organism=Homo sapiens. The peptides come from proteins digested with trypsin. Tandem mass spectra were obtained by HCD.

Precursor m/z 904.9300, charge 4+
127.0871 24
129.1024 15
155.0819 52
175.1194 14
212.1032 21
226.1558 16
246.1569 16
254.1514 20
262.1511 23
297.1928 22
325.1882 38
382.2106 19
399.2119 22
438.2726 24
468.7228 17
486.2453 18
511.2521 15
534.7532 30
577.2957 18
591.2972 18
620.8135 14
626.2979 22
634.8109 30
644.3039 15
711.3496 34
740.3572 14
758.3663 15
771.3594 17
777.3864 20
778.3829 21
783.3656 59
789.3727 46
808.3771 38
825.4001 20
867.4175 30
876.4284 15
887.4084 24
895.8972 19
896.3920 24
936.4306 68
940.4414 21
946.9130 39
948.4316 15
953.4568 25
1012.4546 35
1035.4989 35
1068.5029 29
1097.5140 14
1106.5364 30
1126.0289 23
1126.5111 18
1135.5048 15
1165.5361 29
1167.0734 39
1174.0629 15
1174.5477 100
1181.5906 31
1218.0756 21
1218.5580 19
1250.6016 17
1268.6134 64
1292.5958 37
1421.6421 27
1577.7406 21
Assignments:
| m/z | ion |
|---|---|
| 175.1194 | y1 |
| 262.1511 | y2 |
| 399.2119 | y3 |
| 486.2453 | y4 |
| 711.3496 | y7 |
| 825.4001 | y8 |
| 953.4568 | y9 |
| 1218.0756 | y25^2 |
| 155.0819 | b2 |
| 254.1514 | b3 |
| 382.2106 | b4 |
| 511.2521 | b5 |
| 940.4414 | b9 |
| 1068.5029 | b10 |
| 534.7532 | b10^2 |
| 1181.5906 | b11 |
| 591.2972 | b11^2 |
| 1268.6134 | b12 |
| 634.8109 | b12^2 |
| 740.3572 | b15^2 |
| 808.3771 | y8-NH3 |
| 936.4306 | y9-NH3 |
| 468.7228 | y9-NH3^2 |
| 1035.4989 | y10-NH3 |
| 1106.5364 | y11-NH3 |
| 1292.5958 | y13-NH3 |
| 1421.6421 | y14-NH3 |
| 1577.7406 | y16-NH3 |
| 789.3727 | y16-NH3^2 |
| 867.4175 | y18-NH3^2 |
| 1250.6016 | b12-H2O |
| 626.2979 | b12-NH3^2 |
| 1174.0629 | b24-NH3^2 |
| 127.0871 | a2 |
| 226.1558 | a3 |
| 212.1032 | int. PGG |
| 325.1882 | int. PVQ |
| 438.2726 | int. PGGLL |
Assignment: GPVQEDKGEQLSPGGLLC[Carbamidomethyl]GVGVEGEAVQNGPASHSR picked at isotope +1
Probability: 0.90
Alternative assignments: none in contention
Modified residues: carbamidomethylation on C18
Share of listed intensity explained: 61%
Bond coverage: 16 of 35
Precursor neutral mass: 3615.691 Da (M+1 peak)
Order not fixed by the main ion series: G1-P2, D6-E9, P13-G15, L16-V27, G30-A32